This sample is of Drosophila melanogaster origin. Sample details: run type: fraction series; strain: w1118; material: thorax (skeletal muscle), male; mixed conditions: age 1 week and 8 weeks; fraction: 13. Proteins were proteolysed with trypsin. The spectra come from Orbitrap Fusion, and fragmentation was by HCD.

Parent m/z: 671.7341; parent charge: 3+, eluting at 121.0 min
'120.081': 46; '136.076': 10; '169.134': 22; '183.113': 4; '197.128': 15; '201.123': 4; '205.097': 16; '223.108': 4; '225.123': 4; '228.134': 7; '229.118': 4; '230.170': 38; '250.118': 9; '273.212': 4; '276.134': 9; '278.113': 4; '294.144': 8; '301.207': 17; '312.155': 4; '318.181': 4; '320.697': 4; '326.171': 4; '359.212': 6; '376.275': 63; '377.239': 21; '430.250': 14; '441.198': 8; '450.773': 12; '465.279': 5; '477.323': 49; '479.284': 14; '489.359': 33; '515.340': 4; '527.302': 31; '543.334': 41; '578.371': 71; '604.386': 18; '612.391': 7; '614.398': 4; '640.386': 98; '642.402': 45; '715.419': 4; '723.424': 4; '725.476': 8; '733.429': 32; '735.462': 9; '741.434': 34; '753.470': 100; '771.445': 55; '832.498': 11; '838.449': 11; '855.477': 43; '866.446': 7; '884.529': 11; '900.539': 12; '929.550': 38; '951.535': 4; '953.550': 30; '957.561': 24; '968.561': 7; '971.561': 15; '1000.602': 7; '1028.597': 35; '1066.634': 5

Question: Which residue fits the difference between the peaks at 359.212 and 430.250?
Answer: Observed 71.038, residue mass 71.037, matched to alanine (A).

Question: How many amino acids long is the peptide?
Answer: It has 14 residues.

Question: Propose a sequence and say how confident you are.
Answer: (tmt)-EAIVEISLPVEDIK(tmt)
Probability correct: 99%

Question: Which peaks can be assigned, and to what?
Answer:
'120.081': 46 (unassigned); '136.076': 10 (unassigned); '169.134': 22 (unassigned); '183.113': 4 (unassigned); '197.128': 15 (unassigned); '201.123': 4 (unassigned); '205.097': 16 (unassigned); '223.108': 4 (unassigned); '225.123': 4 (unassigned); '228.134': 7 (unassigned); '229.118': 4 (unassigned); '230.170': 38 (cleaved tag); '250.118': 9 (unassigned); '273.212': 4 (unassigned); '276.134': 9 (unassigned); '278.113': 4 (unassigned); '294.144': 8 (unassigned); '301.207': 17 (unassigned); '312.155': 4 (unassigned); '318.181': 4 (unassigned); '320.697': 4 (unassigned); '326.171': 4 (int(PVE)); '359.212': 6 (b1); '376.275': 63 (y1); '377.239': 21 (unassigned); '430.250': 14 (b2); '441.198': 8 (int(PVED)); '450.773': 12 (unassigned); '465.279': 5 (y6(2+)); '477.323': 49 (unassigned); '479.284': 14 (unassigned); '489.359': 33 (y2); '515.340': 4 (a3); '527.302': 31 (unassigned); '543.334': 41 (b3); '578.371': 71 (unassigned); '604.386': 18 (y3); '612.391': 7 (unassigned); '614.398': 4 (unassigned); '640.386': 98 (unassigned); '642.402': 45 (b4); '715.419': 4 (y4-18); '723.424': 4 (unassigned); '725.476': 8 (unassigned); '733.429': 32 (y4); '735.462': 9 (unassigned); '741.434': 34 (unassigned); '753.470': 100 (unassigned); '771.445': 55 (b5); '832.498': 11 (y5); '838.449': 11 (unassigned); '855.477': 43 (unassigned); '866.446': 7 (unassigned); '884.529': 11 (b6); '900.539': 12 (unassigned); '929.550': 38 (y6); '951.535': 4 (unassigned); '953.550': 30 (b7-18); '957.561': 24 (unassigned); '968.561': 7 (unassigned); '971.561': 15 (b7); '1000.602': 7 (unassigned); '1028.597': 35 (unassigned); '1066.634': 5 (b8-18)